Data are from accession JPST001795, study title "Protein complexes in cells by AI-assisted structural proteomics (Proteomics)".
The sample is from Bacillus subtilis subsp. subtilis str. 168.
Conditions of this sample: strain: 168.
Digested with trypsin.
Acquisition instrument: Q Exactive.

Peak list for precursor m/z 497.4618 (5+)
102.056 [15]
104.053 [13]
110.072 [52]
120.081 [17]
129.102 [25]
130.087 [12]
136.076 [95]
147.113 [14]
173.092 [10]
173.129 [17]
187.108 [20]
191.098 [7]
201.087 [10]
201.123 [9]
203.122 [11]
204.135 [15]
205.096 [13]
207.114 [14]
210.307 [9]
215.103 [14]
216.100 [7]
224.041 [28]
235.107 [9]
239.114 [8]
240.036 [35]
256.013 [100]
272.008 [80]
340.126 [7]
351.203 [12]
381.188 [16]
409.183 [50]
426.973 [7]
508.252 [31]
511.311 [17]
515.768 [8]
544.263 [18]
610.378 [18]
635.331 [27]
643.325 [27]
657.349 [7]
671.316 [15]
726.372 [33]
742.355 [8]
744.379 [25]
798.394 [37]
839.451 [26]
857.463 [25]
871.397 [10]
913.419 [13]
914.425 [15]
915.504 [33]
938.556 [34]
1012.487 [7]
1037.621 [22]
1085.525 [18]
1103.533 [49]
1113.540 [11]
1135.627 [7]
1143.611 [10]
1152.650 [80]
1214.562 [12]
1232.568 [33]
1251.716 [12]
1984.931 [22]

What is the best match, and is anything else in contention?
HTAPHVTLMDEVDVTNLVAHRK [0.99]

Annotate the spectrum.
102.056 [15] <immonium E>
104.053 [13] <immonium M>
110.072 [52] <immonium H>
120.081 [17] <unassigned>
129.102 [25] <y1-H2O>
130.087 [12] <y1-NH3>
136.076 [95] <unassigned>
147.113 [14] <y1>
173.092 [10] <unassigned>
173.129 [17] <unassigned>
187.108 [20] <unassigned>
191.098 [7] <unassigned>
201.087 [10] <unassigned>
201.123 [9] <unassigned>
203.122 [11] <unassigned>
204.135 [15] <unassigned>
205.096 [13] <unassigned>
207.114 [14] <unassigned>
210.307 [9] <unassigned>
215.103 [14] <unassigned>
216.100 [7] <unassigned>
224.041 [28] <unassigned>
235.107 [9] <unassigned>
239.114 [8] <b2>
240.036 [35] <unassigned>
256.013 [100] <unassigned>
272.008 [80] <unassigned>
340.126 [7] <unassigned>
351.203 [12] <unassigned>
381.188 [16] <unassigned>
409.183 [50] <unassigned>
426.973 [7] <unassigned>
508.252 [31] <unassigned>
511.311 [17] <y4>
515.768 [8] <unassigned>
544.263 [18] <b5>
610.378 [18] <y5>
635.331 [27] <unassigned>
643.325 [27] <b6>
657.349 [7] <unassigned>
671.316 [15] <unassigned>
726.372 [33] <b7-H2O>
742.355 [8] <unassigned>
744.379 [25] <b7>
798.394 [37] <unassigned>
839.451 [26] <b8-H2O>
857.463 [25] <b8>
871.397 [10] <unassigned>
913.419 [13] <unassigned>
914.425 [15] <unassigned>
915.504 [33] <unassigned>
938.556 [34] <y8>
1012.487 [7] <unassigned>
1037.621 [22] <y9>
1085.525 [18] <b10-H2O>
1103.533 [49] <b10>
1113.540 [11] <unassigned>
1135.627 [7] <y10-NH3>
1143.611 [10] <unassigned>
1152.650 [80] <y10>
1214.562 [12] <b11-H2O>
1232.568 [33] <b11>
1251.716 [12] <y11>
1984.931 [22] <unassigned>

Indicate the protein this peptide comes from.
Dihydrolipoyllysine-residue acetyltransferase component of pyruvate dehydrogenase complex (pdhC, P21883), residues 233 to 254.

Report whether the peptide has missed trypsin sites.
The sequence shows 1: after R21.

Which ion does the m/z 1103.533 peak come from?
Identity of m/z 1103.533: b10 - the first 10 residues (HTAPHVTLMD), charge 1+.